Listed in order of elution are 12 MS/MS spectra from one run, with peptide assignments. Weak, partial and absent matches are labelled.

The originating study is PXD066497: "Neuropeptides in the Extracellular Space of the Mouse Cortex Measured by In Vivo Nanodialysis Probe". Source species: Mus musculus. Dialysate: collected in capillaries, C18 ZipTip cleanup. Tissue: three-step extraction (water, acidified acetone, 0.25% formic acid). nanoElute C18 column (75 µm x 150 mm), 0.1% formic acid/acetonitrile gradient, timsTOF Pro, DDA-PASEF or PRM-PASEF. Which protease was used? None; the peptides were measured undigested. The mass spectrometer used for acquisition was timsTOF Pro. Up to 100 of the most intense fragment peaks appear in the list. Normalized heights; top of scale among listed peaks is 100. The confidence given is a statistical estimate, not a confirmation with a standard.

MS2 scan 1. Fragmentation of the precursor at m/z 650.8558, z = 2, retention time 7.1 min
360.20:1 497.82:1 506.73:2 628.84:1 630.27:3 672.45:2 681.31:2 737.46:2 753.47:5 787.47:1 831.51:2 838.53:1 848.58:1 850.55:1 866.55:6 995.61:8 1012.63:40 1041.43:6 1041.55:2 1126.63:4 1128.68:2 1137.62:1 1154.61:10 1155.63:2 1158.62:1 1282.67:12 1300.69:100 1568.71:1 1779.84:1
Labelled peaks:
mz,ion
672.45,y5
787.47,y6
1012.63,y8
1041.55,b8
995.61,y8-NH3
497.82,y8-H2O++
1137.62,b9-NH3
753.47,internal PKDRKK
Best hit: (ac)-MDPKDRKKIQ (90%)
Modified residues: acetylation on the N-terminus
Mass error: +0.1 ppm
Intensity explained: 27%
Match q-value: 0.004

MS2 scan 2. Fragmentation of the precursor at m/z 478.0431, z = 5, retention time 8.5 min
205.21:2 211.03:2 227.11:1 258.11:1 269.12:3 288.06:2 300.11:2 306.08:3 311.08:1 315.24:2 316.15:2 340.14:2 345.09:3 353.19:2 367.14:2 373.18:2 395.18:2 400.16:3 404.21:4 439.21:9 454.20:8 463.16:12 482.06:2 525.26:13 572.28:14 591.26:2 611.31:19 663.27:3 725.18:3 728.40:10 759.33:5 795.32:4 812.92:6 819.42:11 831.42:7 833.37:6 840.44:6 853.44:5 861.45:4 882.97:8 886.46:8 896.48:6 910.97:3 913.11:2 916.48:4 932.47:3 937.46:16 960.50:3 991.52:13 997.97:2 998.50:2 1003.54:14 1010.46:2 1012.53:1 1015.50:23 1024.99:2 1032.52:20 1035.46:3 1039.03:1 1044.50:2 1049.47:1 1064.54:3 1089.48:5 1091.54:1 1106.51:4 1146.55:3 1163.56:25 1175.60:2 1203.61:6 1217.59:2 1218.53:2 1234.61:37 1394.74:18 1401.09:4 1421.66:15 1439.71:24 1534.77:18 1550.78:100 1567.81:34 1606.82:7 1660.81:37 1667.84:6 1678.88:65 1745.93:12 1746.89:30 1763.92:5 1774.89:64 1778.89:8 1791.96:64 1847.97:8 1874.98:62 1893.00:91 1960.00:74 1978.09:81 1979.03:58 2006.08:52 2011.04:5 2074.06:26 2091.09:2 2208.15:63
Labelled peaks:
mz,ion
1106.51,b10
1234.61,b11
1550.78,b14
1678.88,b15
1791.96,b16
896.48,b16++
1893.00,b17
2006.08,b18
1003.54,b18++
2208.15,b20
1089.48,b10-NH3
1217.59,b11-NH3
831.42,b15-NH3++
1874.98,b17-H2O
1978.09,a18
316.15,internal ISD
Best hit: AMERFGSRNGKTSKKITISDCG (90%)
Modified residues: none
Mass error: -4.3 ppm
Intensity explained: 45%
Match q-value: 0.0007

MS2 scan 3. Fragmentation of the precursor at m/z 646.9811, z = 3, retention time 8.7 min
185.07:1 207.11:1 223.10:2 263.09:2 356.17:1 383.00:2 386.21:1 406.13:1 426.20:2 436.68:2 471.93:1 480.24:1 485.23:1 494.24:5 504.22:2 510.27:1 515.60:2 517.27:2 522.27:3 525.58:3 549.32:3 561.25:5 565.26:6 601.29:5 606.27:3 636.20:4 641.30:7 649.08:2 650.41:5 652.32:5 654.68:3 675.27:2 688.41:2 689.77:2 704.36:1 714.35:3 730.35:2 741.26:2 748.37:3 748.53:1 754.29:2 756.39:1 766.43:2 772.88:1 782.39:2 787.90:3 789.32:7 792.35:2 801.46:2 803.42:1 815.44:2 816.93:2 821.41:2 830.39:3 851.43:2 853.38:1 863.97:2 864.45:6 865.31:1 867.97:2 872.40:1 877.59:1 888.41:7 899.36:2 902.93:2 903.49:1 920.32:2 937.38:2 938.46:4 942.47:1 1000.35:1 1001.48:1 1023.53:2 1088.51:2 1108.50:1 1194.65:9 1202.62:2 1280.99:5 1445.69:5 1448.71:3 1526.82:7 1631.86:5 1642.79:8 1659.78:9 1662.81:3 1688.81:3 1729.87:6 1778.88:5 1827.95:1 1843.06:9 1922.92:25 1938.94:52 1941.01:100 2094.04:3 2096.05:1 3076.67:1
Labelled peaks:
mz,ion
504.22,y4
561.25,y5
789.32,y7
1001.48,y9
1088.51,y10
652.32,y12++
1445.69,y14
1688.81,y16
565.26,b5
851.43,b8
938.46,b9
1659.78,b16
714.35,y14-H2O++
517.27,b10-H2O++
1642.79,b16-NH3
821.41,b16-H2O++
641.30,prec-NH3+++
1938.94,prec
Best hit: SYDKAASKSIVNNGHSFN (99%)
Modified residues: none
Mass error: -0.9 ppm
Intensity explained: 28%
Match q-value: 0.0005

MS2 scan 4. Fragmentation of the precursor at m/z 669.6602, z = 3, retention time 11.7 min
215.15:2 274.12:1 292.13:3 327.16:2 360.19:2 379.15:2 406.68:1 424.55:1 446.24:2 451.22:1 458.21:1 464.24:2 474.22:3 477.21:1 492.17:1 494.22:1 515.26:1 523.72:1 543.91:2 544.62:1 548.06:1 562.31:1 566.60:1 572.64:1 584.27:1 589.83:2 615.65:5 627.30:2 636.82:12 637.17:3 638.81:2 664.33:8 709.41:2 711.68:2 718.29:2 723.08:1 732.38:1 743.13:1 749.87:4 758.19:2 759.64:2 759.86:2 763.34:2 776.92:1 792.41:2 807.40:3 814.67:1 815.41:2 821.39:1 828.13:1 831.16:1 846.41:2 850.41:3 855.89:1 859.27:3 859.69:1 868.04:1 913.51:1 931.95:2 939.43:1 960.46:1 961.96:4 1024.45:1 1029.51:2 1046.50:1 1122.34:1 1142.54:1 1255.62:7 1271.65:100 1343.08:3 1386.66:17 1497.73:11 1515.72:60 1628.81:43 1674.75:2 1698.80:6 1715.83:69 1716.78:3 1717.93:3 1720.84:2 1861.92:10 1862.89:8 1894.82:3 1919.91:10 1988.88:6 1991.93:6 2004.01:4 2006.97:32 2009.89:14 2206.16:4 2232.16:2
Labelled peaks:
mz,ion
1271.65,y10
1386.66,y11
1515.72,y12
1628.81,y13
1715.83,y14
1862.89,y15
931.95,y15++
1919.91,y16
960.46,y16++
292.13,b3
464.24,y7-H2O++
1029.51,y8-NH3
515.26,y8-NH3++
1497.73,y12-H2O
1698.80,y14-NH3
274.12,b3-H2O
718.29,b7-H2O
327.16,internal PQT
Best hit: SGFSLEDPQTHSNRIYR (90%)
Modified residues: none
Mass error: -0.9 ppm
Intensity explained: 61%
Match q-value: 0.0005

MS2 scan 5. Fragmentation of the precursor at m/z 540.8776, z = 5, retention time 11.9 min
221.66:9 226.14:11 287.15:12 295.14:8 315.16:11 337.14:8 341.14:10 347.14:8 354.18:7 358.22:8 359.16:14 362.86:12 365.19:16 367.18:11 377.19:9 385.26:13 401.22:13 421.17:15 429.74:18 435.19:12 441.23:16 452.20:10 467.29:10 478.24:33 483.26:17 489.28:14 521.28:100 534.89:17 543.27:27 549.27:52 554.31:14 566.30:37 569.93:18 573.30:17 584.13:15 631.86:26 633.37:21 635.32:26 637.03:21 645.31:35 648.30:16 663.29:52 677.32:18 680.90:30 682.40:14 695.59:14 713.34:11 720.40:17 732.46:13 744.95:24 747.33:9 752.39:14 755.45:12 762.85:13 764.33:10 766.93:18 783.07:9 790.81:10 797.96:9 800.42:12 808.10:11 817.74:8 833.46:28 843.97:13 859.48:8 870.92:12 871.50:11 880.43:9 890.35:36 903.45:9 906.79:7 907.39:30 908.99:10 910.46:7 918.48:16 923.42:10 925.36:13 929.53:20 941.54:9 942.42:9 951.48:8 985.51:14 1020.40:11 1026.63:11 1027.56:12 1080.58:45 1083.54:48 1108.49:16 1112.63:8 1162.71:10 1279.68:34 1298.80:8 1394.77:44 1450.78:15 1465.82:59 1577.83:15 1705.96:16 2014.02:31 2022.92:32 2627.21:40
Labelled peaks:
mz,ion
633.37,y11++
1394.77,y12
1465.82,y13
489.28,y13+++
478.24,b4
549.27,b5
907.39,b8
903.45,b16++
521.28,y5-H2O
287.15,b2-NH3
645.31,b6-H2O
890.35,b8-NH3
Best hit: FRSSANEDEAKAETIRSLRKSFAS (90%)
Modified residues: none
Mass error: -4.1 ppm
Intensity explained: 24%
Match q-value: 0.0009

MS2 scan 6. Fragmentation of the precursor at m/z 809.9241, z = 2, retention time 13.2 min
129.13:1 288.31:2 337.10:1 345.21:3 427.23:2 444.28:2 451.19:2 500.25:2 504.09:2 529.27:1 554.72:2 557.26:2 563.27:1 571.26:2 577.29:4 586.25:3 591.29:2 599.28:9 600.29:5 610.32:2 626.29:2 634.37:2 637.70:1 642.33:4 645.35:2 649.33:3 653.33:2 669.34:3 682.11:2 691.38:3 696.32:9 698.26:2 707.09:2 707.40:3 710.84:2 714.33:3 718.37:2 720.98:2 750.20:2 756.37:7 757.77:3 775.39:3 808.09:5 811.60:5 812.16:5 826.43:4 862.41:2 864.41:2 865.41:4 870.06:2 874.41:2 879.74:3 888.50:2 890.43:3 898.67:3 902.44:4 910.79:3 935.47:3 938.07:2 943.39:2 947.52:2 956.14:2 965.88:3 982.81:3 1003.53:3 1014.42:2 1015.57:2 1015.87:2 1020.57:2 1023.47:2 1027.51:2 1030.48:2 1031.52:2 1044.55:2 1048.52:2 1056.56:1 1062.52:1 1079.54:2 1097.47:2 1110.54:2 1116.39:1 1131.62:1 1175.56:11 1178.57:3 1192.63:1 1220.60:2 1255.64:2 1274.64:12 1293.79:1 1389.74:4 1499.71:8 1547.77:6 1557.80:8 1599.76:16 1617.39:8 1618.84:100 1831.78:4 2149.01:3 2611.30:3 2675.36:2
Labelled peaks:
mz,ion
345.21,y3
444.28,y4
1020.57,y10
599.28,b5
696.32,b6
890.43,b8
1175.56,b11
1274.64,b12
1618.84,prec
Best hit: (ac)-AAEREPPPLGDVKPT (90%)
Modified residues: acetylation on the N-terminus
Mass error: -1.6 ppm
Intensity explained: 37%
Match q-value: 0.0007

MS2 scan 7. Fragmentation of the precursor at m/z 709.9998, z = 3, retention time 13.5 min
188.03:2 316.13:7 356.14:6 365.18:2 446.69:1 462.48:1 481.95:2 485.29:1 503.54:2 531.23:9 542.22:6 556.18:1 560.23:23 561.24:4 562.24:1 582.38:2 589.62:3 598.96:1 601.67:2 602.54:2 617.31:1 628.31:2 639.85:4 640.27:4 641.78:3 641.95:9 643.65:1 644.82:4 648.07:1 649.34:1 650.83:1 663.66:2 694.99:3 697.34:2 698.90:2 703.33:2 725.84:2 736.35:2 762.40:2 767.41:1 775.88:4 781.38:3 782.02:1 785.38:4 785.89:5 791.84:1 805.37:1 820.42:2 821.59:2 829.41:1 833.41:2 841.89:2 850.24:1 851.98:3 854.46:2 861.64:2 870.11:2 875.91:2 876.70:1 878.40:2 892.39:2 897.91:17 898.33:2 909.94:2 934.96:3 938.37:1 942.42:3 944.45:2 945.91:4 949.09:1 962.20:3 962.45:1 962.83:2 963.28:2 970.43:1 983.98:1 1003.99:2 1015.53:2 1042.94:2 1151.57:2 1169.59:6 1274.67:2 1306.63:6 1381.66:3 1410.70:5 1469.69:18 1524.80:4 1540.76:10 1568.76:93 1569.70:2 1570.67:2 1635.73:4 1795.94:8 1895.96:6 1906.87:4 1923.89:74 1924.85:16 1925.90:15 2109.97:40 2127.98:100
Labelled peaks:
mz,ion
560.23,y4
1540.76,y12
531.23,b5
1169.59,b11
1306.63,b12
1469.69,b13
1568.76,b14
833.41,b15++
1923.89,b17
962.45,b17++
316.13,y2-H2O
542.22,y4-H2O
1151.57,b11-H2O
644.82,b12-H2O++
775.88,b14-H2O++
1906.87,b17-NH3
2127.98,prec
356.14,internal PEE
Best hit: GTKDEGPKEVQHYVPEEW (90%)
Modified residues: none
Mass error: -6.3 ppm
Intensity explained: 58%
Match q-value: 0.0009

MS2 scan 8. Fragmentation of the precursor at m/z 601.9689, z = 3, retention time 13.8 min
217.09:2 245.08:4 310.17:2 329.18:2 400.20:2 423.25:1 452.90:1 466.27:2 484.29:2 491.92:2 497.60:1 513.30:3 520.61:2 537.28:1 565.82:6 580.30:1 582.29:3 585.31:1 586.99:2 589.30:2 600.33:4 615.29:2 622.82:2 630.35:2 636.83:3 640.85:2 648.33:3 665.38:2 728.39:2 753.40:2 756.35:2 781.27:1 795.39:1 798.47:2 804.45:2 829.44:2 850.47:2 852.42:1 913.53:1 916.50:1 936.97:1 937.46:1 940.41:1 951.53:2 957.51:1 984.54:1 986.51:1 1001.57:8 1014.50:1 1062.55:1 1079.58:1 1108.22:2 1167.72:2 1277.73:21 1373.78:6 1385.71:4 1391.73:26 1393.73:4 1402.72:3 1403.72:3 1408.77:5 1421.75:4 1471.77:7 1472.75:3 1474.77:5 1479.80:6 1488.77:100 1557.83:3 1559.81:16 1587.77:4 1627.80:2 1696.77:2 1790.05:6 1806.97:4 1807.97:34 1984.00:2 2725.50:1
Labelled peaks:
mz,ion
1001.57,y9
565.82,y10++
1391.73,y12
1488.77,y13
1559.81,y14
520.61,y14+++
245.08,b2
484.29,y4-NH3
913.53,y8-NH3
984.54,y9-NH3
630.35,y11-H2O++
1471.77,y13-NH3
Best hit: DEAPNFEANTTIGRIR (90%)
Modified residues: none
Mass error: -3.5 ppm
Intensity explained: 46%
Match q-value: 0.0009

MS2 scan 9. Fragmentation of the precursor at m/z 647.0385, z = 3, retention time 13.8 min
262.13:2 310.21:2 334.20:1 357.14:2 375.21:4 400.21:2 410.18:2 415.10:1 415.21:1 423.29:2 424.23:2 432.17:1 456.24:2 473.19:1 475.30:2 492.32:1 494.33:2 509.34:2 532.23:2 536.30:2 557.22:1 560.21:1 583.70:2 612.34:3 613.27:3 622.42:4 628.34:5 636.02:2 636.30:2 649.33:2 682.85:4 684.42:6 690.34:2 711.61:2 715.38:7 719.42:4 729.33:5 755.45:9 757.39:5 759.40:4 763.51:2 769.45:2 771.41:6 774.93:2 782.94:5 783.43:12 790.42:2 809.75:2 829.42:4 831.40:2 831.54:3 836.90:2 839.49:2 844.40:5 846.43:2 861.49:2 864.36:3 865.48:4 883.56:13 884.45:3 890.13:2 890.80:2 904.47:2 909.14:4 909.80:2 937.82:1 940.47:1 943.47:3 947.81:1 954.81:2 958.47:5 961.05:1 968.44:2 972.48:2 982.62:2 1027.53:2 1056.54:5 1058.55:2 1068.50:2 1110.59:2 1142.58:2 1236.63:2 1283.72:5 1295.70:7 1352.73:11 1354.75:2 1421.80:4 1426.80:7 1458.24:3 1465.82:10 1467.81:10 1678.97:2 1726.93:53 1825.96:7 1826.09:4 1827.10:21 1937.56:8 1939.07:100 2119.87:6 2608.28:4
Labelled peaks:
mz,ion
684.42,y6
755.45,y7
883.56,y8
982.62,y9
1426.80,y13
771.41,y14++
1726.93,y16
715.38,b7
829.42,b8
415.21,b8++
1056.54,b10
628.34,b12++
1352.73,b13
1465.82,b14
782.94,b15++
839.49,b16++
334.20,y6-NH3++
310.21,internal PLV
Best hit: LVGKDMANQVKAPLVLKD (99%)
Modified residues: none
Mass error: -1.8 ppm
Intensity explained: 30%
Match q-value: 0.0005

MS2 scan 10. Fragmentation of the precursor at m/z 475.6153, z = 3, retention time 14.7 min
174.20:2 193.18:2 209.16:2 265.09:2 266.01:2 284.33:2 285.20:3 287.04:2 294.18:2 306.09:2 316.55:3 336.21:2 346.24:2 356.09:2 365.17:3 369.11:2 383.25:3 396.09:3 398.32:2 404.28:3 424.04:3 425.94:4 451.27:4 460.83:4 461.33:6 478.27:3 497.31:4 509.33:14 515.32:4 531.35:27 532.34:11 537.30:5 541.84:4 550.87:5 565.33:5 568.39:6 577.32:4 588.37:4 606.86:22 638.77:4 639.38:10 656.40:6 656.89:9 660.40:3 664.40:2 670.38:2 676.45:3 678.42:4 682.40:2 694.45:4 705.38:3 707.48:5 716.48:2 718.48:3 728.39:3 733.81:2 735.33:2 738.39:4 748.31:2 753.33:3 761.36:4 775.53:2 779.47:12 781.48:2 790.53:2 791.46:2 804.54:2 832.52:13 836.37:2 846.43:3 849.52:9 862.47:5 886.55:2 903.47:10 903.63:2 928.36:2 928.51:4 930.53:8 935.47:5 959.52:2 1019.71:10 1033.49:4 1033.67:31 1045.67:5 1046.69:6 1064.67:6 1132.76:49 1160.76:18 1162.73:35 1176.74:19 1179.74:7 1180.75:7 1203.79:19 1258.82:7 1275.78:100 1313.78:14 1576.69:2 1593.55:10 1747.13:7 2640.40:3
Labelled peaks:
mz,ion
265.09,y2
928.51,y8
606.86,y10++
656.40,y11++
497.31,b4
849.52,b7
531.35,b9++
1160.76,b10
1275.78,b11
832.52,b7-NH3
1132.76,a10
Best hit: (ac)-AVKRPVRVLVDM (99%)
Modified residues: acetylation on the N-terminus
Mass error: -6.5 ppm
Intensity explained: 36%
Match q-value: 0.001

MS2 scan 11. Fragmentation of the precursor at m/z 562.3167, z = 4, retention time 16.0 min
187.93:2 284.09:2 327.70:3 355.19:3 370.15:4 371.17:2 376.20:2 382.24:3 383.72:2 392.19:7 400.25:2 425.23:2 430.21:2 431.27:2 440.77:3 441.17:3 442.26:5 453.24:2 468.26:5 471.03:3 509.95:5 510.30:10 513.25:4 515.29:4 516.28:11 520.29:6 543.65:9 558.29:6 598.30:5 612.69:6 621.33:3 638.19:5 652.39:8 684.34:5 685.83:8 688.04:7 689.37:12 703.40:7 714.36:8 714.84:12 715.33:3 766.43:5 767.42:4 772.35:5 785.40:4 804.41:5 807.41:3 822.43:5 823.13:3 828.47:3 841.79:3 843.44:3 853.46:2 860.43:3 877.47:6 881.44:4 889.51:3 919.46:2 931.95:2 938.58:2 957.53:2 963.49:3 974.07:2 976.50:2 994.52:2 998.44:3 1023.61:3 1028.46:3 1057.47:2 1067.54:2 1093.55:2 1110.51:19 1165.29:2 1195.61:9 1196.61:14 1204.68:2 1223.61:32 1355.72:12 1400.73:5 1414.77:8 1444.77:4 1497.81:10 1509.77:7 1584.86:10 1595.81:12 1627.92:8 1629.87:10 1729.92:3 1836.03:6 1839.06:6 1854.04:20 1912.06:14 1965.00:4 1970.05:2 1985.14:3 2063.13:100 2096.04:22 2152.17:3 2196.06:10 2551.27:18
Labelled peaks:
mz,ion
520.29,y4
766.43,y6
383.72,y6++
881.44,y7
1067.54,y9
1195.61,y10
598.30,y10++
1836.03,y16
612.69,y16+++
688.04,y18+++
516.28,y18++++
1627.92,b15
853.46,y15-NH3++
Best hit: AIPELKASIKKGEDFVKNMK (90%)
Modified residues: none
Mass error: -5.7 ppm
Intensity explained: 11%
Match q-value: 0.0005

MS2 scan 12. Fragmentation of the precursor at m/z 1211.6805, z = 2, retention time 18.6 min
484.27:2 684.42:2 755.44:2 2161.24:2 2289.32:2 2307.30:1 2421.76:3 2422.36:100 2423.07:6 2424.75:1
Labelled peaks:
mz,ion
684.42,y6
484.27,b5
2161.24,b21
2289.32,b22
2422.36,prec
Best hit: AIVEALVGKDMANQVKAPLVLKD (60%) or something else (40%)